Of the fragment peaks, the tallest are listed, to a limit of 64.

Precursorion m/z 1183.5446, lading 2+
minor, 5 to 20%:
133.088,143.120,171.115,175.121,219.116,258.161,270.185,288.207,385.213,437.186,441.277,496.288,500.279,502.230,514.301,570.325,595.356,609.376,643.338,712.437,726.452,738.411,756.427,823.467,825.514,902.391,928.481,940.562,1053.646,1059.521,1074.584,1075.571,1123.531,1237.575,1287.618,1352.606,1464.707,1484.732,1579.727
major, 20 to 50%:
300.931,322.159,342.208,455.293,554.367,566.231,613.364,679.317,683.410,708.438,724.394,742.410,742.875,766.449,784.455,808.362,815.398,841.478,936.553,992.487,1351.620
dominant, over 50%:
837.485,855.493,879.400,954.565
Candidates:
1. GLVDEDSADLNNMIAELEDM(+15.99)R [99%]
PTMs: oxidation on M20; Precursor error: +14.1 ppm; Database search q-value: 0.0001; Residues whose order the peaks leave open: G1-L2, E5-A8
Assigned peaks:
- 143.120: a2
- 171.115: b2
- 175.121: y1
- 258.161: y2-CH4SO
- 270.185: b3
- 322.159: y2
- 385.213: b4
- 437.186: y3
- 502.230: y4-CH4SO
- 566.231: y4
- 679.317: y5
- 808.362: y6
- 815.398: y7-CH4SO
- 879.400: y7
- 902.391: b9
- 928.481: y8-CH4SO
- 992.487: y8
- 1123.531: y9
- 1237.575: y10
- 1287.618: y11-CH4SO
- 1351.620: y11
- 1464.707: y12
- 1579.727: y13

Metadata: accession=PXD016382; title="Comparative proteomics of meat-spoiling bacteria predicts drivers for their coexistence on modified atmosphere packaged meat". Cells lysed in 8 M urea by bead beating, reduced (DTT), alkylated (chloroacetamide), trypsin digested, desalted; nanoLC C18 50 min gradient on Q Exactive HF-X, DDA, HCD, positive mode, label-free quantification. Experimental condition: material: bacterial cells; medium: meat simulation medium; time: exponential growth phase. Proteins were cut into peptides with trypsin. The peptide ions were fragmented by HCD; the mass spectrometer was Q Exactive HF-X.